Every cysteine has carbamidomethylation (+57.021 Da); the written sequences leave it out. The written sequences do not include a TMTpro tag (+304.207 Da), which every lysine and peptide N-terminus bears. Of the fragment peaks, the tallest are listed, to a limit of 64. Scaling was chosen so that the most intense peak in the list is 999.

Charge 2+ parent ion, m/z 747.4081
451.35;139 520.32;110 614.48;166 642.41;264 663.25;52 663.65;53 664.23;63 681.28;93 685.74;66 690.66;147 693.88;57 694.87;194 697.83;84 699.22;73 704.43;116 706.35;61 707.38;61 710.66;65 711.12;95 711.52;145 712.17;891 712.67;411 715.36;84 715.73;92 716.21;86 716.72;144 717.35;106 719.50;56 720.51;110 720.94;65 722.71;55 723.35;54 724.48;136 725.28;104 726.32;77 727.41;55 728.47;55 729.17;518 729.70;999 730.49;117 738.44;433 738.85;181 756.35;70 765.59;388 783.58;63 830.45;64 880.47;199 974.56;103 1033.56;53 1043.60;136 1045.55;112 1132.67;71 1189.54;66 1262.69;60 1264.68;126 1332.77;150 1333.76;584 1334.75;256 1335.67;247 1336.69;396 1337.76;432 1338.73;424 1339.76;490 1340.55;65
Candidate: GSAGSSEYK
Posterior probability: 0.90
Taxon: Streptomyces formicae; Order taken from the database: G4-S5, S6-E7
What each peak is: y1 451.35, y2 614.48, y4 830.45, y6 974.56, y7 1045.55, y8 1132.67, b3 520.32, b5 664.23, b7 880.47, b8 1043.60, a6 723.35, precursor-H2O 2+ 738.44

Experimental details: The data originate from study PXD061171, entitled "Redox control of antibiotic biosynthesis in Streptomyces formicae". Source organism: Streptomyces formicae. Sample details: material: whole-cell biomass; medium: SFM agar; time: 5 days growth. The peptides come from proteins digested with trypsin. Mass spectrometer Orbitrap Eclipse, fragmentation CID. Low-resolution MS/MS; allow 0.5 m/z on fragment masses.